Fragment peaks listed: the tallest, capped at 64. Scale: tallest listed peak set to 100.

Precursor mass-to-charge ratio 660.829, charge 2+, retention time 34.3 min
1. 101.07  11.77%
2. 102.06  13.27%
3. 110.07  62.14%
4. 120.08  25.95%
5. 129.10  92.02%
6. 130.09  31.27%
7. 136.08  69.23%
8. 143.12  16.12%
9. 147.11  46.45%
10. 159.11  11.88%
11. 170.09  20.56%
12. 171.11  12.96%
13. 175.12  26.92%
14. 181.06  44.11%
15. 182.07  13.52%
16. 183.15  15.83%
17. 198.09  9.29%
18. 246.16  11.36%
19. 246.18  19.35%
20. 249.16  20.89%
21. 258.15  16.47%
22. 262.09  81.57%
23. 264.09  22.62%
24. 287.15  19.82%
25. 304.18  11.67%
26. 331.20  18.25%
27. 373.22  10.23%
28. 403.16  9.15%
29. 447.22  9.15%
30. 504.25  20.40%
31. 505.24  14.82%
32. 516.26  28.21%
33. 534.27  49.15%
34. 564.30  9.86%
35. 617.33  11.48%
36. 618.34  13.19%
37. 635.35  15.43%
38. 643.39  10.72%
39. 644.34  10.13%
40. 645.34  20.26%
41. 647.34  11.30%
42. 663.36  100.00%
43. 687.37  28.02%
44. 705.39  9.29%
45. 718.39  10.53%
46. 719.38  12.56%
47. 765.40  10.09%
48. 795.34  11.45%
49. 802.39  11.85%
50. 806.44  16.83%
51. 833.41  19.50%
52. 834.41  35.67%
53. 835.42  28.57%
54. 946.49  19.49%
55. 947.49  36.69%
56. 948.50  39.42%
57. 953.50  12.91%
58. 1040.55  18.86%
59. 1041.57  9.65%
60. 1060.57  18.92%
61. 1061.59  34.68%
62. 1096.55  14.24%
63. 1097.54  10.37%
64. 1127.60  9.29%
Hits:
#1 NM(+15.99)IIDTLGGNEK	0.99
Formula: C54H93N15O21S; Explained intensity: 26%; From protein: Ubiquinone biosynthesis monooxygenase COQ6, mitochondrial (COQ6, P53318); Position in protein: 468-479; Protein's organism: Saccharomyces cerevisiae; Order taken from the database: N1-M2, G9-E11
Ion assignments: imm(E) 102.06, y1-H2O 129.10, y1-NH3 130.09, y1 147.11, b2-CH4SO 198.09, y2-H2O 258.15, b2 262.09, y4 447.22, y5 504.25, y6 617.33, y7 718.39, y8 833.41, y9 946.49, y10-H2O 1041.57

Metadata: The sample was sourced from Saccharomyces cerevisiae. Conditions of this sample: material: mitochondria; genotype: fmp40 deletion; method: Orbitrap Exploris 480, DDA positive mode. Peptides were produced with trypsin as the protease. Fragmentation = HCD.